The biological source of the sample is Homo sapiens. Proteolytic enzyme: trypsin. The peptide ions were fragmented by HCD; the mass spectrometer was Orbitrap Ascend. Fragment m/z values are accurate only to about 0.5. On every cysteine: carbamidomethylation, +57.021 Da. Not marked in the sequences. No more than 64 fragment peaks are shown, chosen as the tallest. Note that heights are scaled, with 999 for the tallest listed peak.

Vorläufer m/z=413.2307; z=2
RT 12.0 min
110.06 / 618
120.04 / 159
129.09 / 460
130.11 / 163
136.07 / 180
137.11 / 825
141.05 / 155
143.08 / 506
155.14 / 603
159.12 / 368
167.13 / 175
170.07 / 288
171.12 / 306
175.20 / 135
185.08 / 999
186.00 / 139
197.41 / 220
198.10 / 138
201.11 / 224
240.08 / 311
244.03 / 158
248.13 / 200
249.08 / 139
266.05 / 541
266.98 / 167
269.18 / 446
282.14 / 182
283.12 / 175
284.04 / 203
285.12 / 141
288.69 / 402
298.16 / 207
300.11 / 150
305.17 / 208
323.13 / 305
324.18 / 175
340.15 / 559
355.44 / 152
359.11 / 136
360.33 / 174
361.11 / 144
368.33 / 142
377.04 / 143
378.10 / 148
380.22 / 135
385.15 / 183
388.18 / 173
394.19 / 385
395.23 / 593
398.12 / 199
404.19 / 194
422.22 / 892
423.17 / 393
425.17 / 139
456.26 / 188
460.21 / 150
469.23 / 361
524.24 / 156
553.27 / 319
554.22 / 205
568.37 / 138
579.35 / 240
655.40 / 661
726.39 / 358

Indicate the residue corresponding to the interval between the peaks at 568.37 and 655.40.
Difference 87.03, in line with serine (S) (residue mass 87.03).

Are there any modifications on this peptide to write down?
Yes, it bears a heavy SILAC label on K8.

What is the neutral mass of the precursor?
Computed: 824.447 Da. Method: (m/z − 1.00728) × 2.

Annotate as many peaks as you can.
y1-H2O at 137.11; a2 at 143.08; y1 at 155.14; b2 at 171.12; b3-H2O at 240.08; y2 at 269.18; y3-H2O at 380.22; y3 at 398.12; p-H2O^2+ at 404.19; y4 at 469.23; y5 at 568.37; y6 at 655.40; y7 at 726.39

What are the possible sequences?
VASVAENK[Label:13C(6)15N(2)] (prob. 99%)

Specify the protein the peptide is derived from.
Nuclear pore complex protein Nup93 (NUP93, Q8N1F7), residues 612 to 619.

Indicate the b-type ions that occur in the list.
b2.

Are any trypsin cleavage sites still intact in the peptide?
No.

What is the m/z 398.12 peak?
For m/z 398.12, the assignment is y3: the last 3 residues (ENK), charge 1+.